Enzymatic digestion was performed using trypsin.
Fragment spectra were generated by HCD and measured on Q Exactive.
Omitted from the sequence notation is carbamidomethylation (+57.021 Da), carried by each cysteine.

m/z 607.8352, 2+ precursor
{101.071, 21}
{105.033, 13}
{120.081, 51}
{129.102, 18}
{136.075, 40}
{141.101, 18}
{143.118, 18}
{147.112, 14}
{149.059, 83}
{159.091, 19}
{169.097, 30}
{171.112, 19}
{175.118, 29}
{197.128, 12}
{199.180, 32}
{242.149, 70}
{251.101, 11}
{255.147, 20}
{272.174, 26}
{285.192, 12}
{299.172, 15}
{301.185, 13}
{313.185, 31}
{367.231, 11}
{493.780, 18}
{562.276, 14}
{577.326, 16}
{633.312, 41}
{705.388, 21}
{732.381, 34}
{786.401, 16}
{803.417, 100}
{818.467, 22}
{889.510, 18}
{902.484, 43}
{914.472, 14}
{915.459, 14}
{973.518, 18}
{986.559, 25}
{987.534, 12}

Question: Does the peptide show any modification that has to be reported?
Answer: No, none to report.

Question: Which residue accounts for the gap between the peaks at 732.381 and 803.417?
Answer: That is a gap of 71.036, so it matches alanine (A) (residue mass 71.037).

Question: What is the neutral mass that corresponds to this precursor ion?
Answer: Take the m/z, subtract 1.00728, multiply what remains by 2, and you get 1213.656 Da.

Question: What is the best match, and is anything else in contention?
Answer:
  GALAVAVAQVCR (99%)

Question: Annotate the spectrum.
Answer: 803.42 [y7], 242.15 [b3], 902.48 [y8], 633.31 [y5], 732.38 [y6], 313.19 [b4], 175.12 [y1], 101.07 [a2], 973.52 [y9], 299.17 [internal VAQ], 562.28 [y4], 285.19 [a4]

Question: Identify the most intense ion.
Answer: The signal at m/z 803.417 is annotated y7: the last 7 residues (AVAQVCR), charge 1+.

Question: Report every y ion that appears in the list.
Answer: y1, y4, y5, y6, y7, y8 and y9.